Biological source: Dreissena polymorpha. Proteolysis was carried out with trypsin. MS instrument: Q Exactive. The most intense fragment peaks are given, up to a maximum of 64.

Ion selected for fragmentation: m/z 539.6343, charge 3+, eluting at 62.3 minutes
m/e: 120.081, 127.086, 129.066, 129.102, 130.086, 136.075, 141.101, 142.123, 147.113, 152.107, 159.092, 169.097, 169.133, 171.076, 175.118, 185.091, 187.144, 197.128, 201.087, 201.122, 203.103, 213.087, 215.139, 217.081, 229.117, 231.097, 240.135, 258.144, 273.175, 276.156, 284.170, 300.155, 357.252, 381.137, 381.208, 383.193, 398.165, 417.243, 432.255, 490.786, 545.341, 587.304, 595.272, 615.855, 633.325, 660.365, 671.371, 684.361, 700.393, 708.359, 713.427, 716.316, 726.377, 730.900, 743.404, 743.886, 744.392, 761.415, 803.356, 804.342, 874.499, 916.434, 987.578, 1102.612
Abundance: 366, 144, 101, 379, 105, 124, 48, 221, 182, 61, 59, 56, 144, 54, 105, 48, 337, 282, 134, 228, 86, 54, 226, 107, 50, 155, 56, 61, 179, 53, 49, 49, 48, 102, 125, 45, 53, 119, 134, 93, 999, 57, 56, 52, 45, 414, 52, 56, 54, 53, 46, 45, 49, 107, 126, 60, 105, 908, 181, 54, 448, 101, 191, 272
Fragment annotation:
545.341: y4
761.415: y6
874.499: y7
660.365: y5
129.102: a1
187.144: int LT-CO
197.128: int LT-H2O
1102.612: y9
201.122: int DL-CO
215.139: int LT
987.578: y8
147.113: y1
273.175: y4 2+
231.097: int TE
432.255: y3
381.208: y6 2+
217.081: int TD
730.900: y12 2+
744.392: y6-NH3
130.086: y1-NH3
203.103: int TE-CO
258.144: b2
240.135: b2-H2O
213.087: int TE-H2O
276.156: y2
615.855: y10 2+
671.371: b11 2+
229.117: int DL
Top candidate: (carb)-LTEKDLLTDIREK (0.90)
Modifications: carbamylation on the N-terminus; Elemental formula: C69H121N19O25; Share of listed intensity explained: 66%; Backbone bonds with an ion: 12 of 12